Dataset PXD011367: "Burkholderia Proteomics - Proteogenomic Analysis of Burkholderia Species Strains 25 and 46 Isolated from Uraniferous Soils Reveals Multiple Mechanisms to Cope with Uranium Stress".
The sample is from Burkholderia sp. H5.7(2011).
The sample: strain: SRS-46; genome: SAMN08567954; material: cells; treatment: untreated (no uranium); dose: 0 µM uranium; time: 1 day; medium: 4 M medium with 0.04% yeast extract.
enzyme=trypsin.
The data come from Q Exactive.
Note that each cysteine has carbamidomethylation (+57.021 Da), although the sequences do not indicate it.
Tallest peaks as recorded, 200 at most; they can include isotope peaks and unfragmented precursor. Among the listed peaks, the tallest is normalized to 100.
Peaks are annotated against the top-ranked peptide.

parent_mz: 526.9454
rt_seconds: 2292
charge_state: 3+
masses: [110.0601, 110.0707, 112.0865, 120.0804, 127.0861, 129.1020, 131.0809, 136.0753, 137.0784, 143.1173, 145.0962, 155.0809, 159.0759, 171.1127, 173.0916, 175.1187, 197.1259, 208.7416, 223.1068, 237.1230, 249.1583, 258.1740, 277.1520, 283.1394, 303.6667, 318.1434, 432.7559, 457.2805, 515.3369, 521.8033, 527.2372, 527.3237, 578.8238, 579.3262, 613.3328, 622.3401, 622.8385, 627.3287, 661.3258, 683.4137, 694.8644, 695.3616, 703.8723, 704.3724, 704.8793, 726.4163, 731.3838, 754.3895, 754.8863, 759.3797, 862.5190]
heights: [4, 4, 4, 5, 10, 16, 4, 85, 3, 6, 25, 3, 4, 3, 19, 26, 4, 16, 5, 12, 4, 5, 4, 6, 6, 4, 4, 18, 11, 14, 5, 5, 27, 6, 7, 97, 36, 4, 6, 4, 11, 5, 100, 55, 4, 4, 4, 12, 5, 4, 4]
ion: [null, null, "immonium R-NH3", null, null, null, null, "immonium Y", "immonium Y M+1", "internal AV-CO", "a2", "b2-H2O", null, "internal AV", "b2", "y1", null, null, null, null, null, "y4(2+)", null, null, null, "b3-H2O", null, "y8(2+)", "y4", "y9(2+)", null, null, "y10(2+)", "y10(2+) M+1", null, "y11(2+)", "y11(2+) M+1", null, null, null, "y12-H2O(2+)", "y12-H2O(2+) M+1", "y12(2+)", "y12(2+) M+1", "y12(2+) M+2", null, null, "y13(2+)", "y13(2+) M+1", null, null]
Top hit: ATYSNEAVLDALRR
Reliability: 99%
Calculated mass: 1577.8162 Da
Precursor error: -1.1 ppm
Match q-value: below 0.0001